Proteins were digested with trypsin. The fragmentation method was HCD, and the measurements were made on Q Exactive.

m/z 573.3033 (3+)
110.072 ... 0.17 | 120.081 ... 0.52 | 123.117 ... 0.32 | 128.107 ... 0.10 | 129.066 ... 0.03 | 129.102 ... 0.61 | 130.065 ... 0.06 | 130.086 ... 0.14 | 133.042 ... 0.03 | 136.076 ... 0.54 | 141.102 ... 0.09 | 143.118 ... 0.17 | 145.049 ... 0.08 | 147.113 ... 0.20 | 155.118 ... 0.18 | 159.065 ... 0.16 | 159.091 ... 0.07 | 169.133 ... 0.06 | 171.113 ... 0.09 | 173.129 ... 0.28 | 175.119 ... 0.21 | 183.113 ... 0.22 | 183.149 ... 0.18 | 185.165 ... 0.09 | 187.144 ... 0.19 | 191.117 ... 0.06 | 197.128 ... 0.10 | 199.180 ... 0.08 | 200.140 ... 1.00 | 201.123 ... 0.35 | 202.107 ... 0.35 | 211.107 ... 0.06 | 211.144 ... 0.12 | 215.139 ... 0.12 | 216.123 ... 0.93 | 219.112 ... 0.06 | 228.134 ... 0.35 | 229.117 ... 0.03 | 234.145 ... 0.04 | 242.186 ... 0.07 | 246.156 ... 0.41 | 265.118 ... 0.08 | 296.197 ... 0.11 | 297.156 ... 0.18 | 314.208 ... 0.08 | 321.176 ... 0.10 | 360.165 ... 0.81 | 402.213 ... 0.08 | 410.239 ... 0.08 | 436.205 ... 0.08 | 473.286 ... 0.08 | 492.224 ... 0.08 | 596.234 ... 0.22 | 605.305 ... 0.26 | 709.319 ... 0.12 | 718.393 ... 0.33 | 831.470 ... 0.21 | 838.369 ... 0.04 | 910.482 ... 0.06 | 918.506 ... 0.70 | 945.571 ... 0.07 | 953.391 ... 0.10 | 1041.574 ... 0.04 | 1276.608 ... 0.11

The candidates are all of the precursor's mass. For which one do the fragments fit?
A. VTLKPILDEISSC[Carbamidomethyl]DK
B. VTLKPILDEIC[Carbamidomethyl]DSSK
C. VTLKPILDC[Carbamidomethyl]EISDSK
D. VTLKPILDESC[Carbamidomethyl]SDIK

B, i.e. VTLKPILDEIC[Carbamidomethyl]DSSK.

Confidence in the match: 90%
Fragment matches: {"y1 +K": 147.11, "y2 +S": 234.15, "y3 +S": 321.18, "y4 +D": 436.21, "y5 +C[Carbamidomethyl]": 596.23, "y6 +I": 709.32, "y7 +E": 838.37, "y8 +D": 953.39, "y11 +PIL": 1276.61, "b2 +VT": 201.12, "b3 +L": 314.21, "y1-H2O": 129.10, "y1-NH3": 130.09, "b2-H2O": 183.11, "b3-H2O": 296.20, "a2": 173.13, "immonium C(cam)": 133.04}